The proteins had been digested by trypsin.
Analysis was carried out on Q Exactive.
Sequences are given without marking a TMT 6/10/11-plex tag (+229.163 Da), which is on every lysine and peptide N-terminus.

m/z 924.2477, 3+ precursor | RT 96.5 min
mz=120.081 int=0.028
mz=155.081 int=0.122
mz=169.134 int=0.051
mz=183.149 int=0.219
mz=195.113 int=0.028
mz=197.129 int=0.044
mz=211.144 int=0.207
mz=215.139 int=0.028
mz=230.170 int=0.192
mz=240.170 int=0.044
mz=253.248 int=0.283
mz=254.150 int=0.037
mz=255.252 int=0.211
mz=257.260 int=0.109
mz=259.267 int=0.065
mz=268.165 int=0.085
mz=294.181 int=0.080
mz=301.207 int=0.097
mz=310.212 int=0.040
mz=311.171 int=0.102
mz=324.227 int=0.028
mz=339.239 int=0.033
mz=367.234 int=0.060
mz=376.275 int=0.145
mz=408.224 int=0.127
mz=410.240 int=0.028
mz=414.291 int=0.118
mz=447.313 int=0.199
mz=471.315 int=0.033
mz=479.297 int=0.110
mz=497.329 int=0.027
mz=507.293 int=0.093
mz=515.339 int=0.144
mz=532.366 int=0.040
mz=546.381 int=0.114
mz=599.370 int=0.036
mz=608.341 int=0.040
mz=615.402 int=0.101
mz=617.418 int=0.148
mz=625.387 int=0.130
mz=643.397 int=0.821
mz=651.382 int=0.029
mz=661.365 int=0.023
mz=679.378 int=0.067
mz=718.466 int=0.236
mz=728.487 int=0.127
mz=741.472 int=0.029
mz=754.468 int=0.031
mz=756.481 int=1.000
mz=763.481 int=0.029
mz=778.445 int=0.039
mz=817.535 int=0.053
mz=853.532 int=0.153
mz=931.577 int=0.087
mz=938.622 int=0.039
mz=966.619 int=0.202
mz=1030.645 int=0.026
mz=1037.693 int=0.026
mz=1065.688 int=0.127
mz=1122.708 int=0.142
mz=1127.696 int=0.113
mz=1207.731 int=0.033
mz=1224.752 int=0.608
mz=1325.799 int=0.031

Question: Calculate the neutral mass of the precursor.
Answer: Applying (m/z − 1.00728) × 3 yields 2769.721 Da.

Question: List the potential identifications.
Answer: ALTQIPLVGPLLTPPVNVTAVAK
Chance of being right: 99%
Competing matches: none found

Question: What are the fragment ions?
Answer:
155.08 int(GP)
169.13 int(PV-CO)
183.15 int(IP-CO)
195.11 int(PP)
197.13 int(PV)
211.14 int(IP)
215.14 int(LT)
230.17 cleaved tag
254.15 int(VGP)
268.17 int(GPL)
294.18 int(PPV)
301.21 b1
310.21 int(PLV)
311.17 int(PVN)
324.23 int(IPL)
367.23 int(PLVG)
376.28 y1
408.22 int(PPVN)
410.24 int(PVNV)
414.29 b2
447.31 y2
497.33 b3-H2O
507.29 int(PPVNV)
515.34 b3
546.38 y3
608.34 int(PPVNVT)
615.40 a4
617.42 y4
625.39 b4-H2O
643.40 b4
718.47 y5
728.49 a5
756.48 b5
817.54 y6
853.53 b6
931.58 y7
938.62 a7
966.62 b7
1030.65 y8
1037.69 a8
1065.69 b8
1122.71 b9
1127.70 y9
1207.73 y10-NH3
1224.75 y10
1325.80 y11

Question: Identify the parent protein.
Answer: NAD(P)-binding domain-containing protein (KIW84_051155, A0A9D5ADC7, Pisum sativum), residues 238 to 260.

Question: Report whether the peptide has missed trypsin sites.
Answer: Missed sites: 0.

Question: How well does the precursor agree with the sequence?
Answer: Expected m/z 924.2452; deviation +2.7 ppm.

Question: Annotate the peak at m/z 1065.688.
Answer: It is b8 at m/z 1065.688: the first 8 residues (ALTQIPLV), charge 1+.